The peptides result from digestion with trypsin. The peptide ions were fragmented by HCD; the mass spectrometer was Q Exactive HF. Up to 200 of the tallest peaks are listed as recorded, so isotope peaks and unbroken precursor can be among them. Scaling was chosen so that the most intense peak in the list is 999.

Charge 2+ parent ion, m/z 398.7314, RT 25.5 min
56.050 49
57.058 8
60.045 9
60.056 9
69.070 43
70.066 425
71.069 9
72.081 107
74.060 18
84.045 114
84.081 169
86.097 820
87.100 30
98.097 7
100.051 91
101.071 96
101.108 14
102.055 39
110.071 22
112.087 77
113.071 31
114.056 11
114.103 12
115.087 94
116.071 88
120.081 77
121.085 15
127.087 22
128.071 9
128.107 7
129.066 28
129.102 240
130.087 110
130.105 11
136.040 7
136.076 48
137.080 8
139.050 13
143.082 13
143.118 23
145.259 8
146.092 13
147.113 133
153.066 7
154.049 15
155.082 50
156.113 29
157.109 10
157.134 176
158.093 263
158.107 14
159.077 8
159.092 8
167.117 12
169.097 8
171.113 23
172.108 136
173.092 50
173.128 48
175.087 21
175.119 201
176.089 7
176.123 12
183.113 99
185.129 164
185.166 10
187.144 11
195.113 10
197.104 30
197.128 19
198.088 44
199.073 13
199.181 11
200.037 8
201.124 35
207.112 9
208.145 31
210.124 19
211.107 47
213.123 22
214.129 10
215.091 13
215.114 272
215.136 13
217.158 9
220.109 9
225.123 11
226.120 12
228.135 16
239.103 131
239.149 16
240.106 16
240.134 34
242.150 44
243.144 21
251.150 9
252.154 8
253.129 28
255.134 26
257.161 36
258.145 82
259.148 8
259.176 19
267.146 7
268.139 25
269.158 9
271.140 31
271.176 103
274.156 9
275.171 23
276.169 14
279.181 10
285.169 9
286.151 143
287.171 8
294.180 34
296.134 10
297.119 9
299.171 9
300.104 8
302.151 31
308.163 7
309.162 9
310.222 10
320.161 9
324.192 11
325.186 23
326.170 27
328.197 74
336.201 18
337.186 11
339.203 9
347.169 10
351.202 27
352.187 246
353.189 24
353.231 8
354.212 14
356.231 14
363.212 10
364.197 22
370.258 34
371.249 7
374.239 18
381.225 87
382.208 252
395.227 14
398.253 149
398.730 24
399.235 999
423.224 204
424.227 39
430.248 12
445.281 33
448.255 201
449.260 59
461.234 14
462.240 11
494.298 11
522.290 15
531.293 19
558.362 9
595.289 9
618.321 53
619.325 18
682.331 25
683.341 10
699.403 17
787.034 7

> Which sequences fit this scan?
VPEPVQK
Confidence: 0.85

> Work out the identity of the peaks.
| m/z | ion |
|---|---|
| 70.07 | imm P |
| 129.10 | y1-H2O |
| 423.22 | b4 |
| 84.08 | imm K-NH3 |
| 147.11 | y1 |
| 84.05 | imm E-H2O |
| 130.09 | y1-NH3 |
| 72.08 | imm V |
| 101.07 | imm Q |
| 258.15 | y2-NH3 |
| 102.06 | imm E |
| 424.23 | b4 isotope |
| 257.16 | y2-H2O |
| 326.17 | b3 |
| 398.73 | precursor++ |
| 275.17 | y2 |
| 197.13 | b2 |
| 374.24 | y3 |
| 522.29 | b5 |
| 356.23 | y3-H2O |
| 395.23 | a4 |
| 101.11 | imm K |
| 130.11 | y1-H2O isotope |
| 494.30 | a5 |
| 71.07 | imm P isotope |
| 259.15 | y2-NH3 isotope |
| 308.16 | b3-H2O |

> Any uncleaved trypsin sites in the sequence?
None.

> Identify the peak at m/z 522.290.
Identity of m/z 522.290: b5 - the first 5 residues (VPEPV), charge 1+.

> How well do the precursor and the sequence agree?
By calculation the m/z is 398.7318, which means an error of -1.0 ppm.

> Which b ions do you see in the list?
b2, b3, b4 and b5.